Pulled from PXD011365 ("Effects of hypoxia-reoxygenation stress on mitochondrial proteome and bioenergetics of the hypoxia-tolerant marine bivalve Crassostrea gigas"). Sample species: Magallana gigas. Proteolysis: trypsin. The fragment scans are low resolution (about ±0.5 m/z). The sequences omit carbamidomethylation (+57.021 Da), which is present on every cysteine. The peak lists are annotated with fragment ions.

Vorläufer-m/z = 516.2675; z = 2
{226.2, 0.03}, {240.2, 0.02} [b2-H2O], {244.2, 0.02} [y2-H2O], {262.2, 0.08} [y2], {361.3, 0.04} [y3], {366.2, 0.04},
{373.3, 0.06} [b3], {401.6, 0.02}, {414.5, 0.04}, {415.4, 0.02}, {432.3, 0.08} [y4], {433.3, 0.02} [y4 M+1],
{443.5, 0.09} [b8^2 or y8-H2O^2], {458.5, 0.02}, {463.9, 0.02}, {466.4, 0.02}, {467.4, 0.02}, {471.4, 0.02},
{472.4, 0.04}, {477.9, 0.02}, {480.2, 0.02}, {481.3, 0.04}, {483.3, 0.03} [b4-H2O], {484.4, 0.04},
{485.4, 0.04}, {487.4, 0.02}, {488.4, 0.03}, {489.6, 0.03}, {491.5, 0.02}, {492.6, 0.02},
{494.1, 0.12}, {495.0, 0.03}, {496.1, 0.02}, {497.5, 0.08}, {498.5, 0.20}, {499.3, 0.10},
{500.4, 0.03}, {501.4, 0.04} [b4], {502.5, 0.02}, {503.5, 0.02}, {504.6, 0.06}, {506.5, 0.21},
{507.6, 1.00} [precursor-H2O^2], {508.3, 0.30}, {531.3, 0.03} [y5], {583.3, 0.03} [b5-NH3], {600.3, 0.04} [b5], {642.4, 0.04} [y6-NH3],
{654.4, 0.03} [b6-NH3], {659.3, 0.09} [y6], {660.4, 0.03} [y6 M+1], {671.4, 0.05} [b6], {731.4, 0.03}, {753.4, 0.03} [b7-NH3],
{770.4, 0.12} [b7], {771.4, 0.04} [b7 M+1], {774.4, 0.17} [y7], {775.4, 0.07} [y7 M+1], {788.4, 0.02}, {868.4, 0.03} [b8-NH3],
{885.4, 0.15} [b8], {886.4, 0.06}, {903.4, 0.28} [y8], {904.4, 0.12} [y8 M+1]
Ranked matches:
1. KEDQVAVDK	fairly confident, 90%
Mods: none
Error: -8.8 ppm
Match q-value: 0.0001